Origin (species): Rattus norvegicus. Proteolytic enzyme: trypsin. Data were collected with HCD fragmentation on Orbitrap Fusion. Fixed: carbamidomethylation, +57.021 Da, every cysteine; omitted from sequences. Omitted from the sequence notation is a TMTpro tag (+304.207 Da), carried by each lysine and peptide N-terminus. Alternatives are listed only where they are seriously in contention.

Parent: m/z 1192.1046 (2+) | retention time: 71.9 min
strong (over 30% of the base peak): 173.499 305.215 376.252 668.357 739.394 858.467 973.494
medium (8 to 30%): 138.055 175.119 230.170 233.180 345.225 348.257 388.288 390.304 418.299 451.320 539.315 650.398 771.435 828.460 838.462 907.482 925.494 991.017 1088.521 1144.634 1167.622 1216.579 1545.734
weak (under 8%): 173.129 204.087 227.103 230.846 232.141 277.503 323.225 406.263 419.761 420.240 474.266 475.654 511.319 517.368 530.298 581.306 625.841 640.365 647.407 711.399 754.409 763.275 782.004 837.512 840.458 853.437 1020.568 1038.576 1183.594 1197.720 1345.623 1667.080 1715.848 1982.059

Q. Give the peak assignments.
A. y1 175.119 | y2 232.141 | y3 345.225 | y4 474.266 | y7 771.435 | y8 858.467 | y9 973.494 | y10 1088.521 | y11 1216.579 | y12 1345.623 | y14 1545.734 | y16 1715.848 | b1 376.252 | b2 539.315 | b3 668.357 | b4 739.394 | b5 838.462 | b6 925.494 | b7 1038.576 | b8 1167.622 | y7-17 754.409 | y8-18 840.458 | b6-18 907.482 | b7-18 1020.568 | a1 348.257 | a2 511.319 | a3 640.365 | a4 711.399 | p-17(2+) 1183.594 | cleaved tag 305.215

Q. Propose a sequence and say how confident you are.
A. AYEAVSIEQDDSPSLELGR, probability 0.99

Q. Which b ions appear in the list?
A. b1, b2, b3, b4, b5, b6, b7 and b8.